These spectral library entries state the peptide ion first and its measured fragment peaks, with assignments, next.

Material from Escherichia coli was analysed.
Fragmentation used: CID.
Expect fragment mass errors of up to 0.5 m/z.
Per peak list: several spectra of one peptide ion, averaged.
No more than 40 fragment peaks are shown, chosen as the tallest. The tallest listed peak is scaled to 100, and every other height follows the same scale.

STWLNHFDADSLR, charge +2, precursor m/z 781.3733
1) 357.3 (rel. 18) y3-H2O or b3-H2O
2) 375.3 (rel. 51) y3
3) 529.5 (rel. 14)
4) 561.3 (rel. 66) y5
5) 562.3 (rel. 15) y5 13C
6) 565.9 (rel. 15)
7) 571.3 (rel. 14)
8) 585.7 (rel. 17)
9) 594.5 (rel. 18) y10^2 or b10^2
10) 650.3 (rel. 17)
11) 676.5 (rel. 59) y6
12) 677.5 (rel. 14) y6 13C
13) 678.9 (rel. 24)
14) 684.4 (rel. 22)
15) 687.7 (rel. 63) y11^2
16) 693.6 (rel. 14)
17) 701.5 (rel. 18)
18) 739.5 (rel. 24) b6
19) 740.4 (rel. 15) b6 13C
20) 746.8 (rel. 18)
21) 748.7 (rel. 73)
22) 749.6 (rel. 15)
23) 754.8 (rel. 30)
24) 823.5 (rel. 100) y7
25) 824.5 (rel. 40) y7 13C
26) 860.5 (rel. 66)
27) 861.5 (rel. 43)
28) 862.5 (rel. 18)
29) 960.5 (rel. 89) y8
30) 961.5 (rel. 46) y8 13C
31) 973.6 (rel. 29)
32) 974.7 (rel. 18)
33) 1001.5 (rel. 32) b8
34) 1002.5 (rel. 17) b8 13C
35) 1057.6 (rel. 17) y9-NH3
36) 1074.5 (rel. 96) y9
37) 1075.5 (rel. 35) y9 13C
38) 1170.6 (rel. 15) y10-NH3 or b10-NH3
39) 1187.6 (rel. 52) y10
40) 1188.6 (rel. 31) y10 13C
Chance of being right: 0.99

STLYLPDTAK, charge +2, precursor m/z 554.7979
1) 189.1 (rel. 4) b2
2) 249.2 (rel. 2)
3) 277.2 (rel. 6)
4) 284.2 (rel. 19) b3-H2O
5) 302.2 (rel. 6)
6) 319.3 (rel. 4)
7) 390.3 (rel. 4)
8) 420.3 (rel. 3)
9) 429.2 (rel. 4)
10) 437.3 (rel. 9)
11) 446.9 (rel. 7)
12) 460.7 (rel. 33) y8^2
13) 465.0 (rel. 20) b4
14) 489.3 (rel. 3)
15) 506.4 (rel. 7)
16) 513.2 (rel. 5) y5-H2O
17) 514.4 (rel. 3)
18) 523.8 (rel. 10)
19) 527.6 (rel. 2)
20) 531.2 (rel. 85) y5
21) 532.2 (rel. 6) y5 13C
22) 533.1 (rel. 4)
23) 536.7 (rel. 7)
24) 537.8 (rel. 3)
25) 542.2 (rel. 10)
26) 545.7 (rel. 59) precursor-H2O^2
27) 560.4 (rel. 5)
28) 578.2 (rel. 20) b5
29) 579.3 (rel. 3) b5 13C
30) 587.4 (rel. 2)
31) 644.3 (rel. 80) y6
32) 645.4 (rel. 8) y6 13C
33) 653.0 (rel. 6)
34) 701.8 (rel. 5)
35) 710.9 (rel. 5)
36) 775.4 (rel. 3)
37) 807.3 (rel. 100) y7
38) 808.3 (rel. 13) y7 13C
39) 920.4 (rel. 37) y8
40) 921.5 (rel. 6) y8 13C
Chance of being right: 0.99

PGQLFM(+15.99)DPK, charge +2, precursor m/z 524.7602
1) 209.3 (rel. 3)
2) 226.2 (rel. 8) y2-H2O
3) 227.2 (rel. 1)
4) 244.2 (rel. 43) y2
5) 245.2 (rel. 3)
6) 283.3 (rel. 5) b3
7) 359.2 (rel. 1)
8) 368.1 (rel. 2)
9) 396.1 (rel. 3) b4
10) 438.7 (rel. 3) y7-H2O^2
11) 448.3 (rel. 1)
12) 468.0 (rel. 2)
13) 476.2 (rel. 1)
14) 483.6 (rel. 1)
15) 492.8 (rel. 9)
16) 493.9 (rel. 1)
17) 502.5 (rel. 1)
18) 506.2 (rel. 3) y4
19) 507.3 (rel. 1)
20) 516.1 (rel. 8)
21) 543.2 (rel. 2)
22) 653.2 (rel. 11) y5
23) 654.2 (rel. 5) y5 13C
24) 655.4 (rel. 1)
25) 690.3 (rel. 1)
26) 708.2 (rel. 1)
27) 741.3 (rel. 6)
28) 742.3 (rel. 4)
29) 766.2 (rel. 5) y6
30) 767.2 (rel. 1) y6 13C
31) 787.2 (rel. 2) b7-H2O
32) 788.2 (rel. 4) b7-NH3
33) 789.6 (rel. 1)
34) 805.2 (rel. 100) b7
35) 806.3 (rel. 41) b7 13C
36) 807.4 (rel. 10)
37) 877.5 (rel. 1)
38) 894.1 (rel. 2)
39) 951.3 (rel. 2)
40) 952.6 (rel. 2)
Chance of being right: 0.99

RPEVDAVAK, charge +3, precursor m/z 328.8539
1) 129.2 (rel. 14) a1 or y1-H2O
2) 147.1 (rel. 15) y1
3) 194.7 (rel. 19) y4^2
4) 200.3 (rel. 16)
5) 218.1 (rel. 73) y2
6) 232.0 (rel. 18)
7) 241.5 (rel. 15) b4^2
8) 251.1 (rel. 15)
9) 252.2 (rel. 47) y5^2
10) 253.1 (rel. 29)
11) 254.2 (rel. 100) b2
12) 255.2 (rel. 12)
13) 270.3 (rel. 14)
14) 282.8 (rel. 16)
15) 291.1 (rel. 32)
16) 296.4 (rel. 16)
17) 299.2 (rel. 49) b5^2 or y3-H2O
18) 301.5 (rel. 19)
19) 334.8 (rel. 27) b6^2
20) 345.4 (rel. 12)
21) 353.2 (rel. 13)
22) 357.3 (rel. 21)
23) 361.4 (rel. 64)
24) 366.3 (rel. 56) y7^2
25) 369.4 (rel. 15)
26) 375.3 (rel. 89)
27) 379.3 (rel. 15)
28) 383.3 (rel. 76) b3
29) 384.4 (rel. 26)
30) 388.4 (rel. 43) y4
31) 397.4 (rel. 21)
32) 399.8 (rel. 15)
33) 404.4 (rel. 13)
34) 430.4 (rel. 42)
35) 435.8 (rel. 16)
36) 440.7 (rel. 14)
37) 482.2 (rel. 38) b4
38) 496.2 (rel. 34)
39) 503.2 (rel. 85) y5
40) 597.3 (rel. 12) b5
Chance of being right: 0.99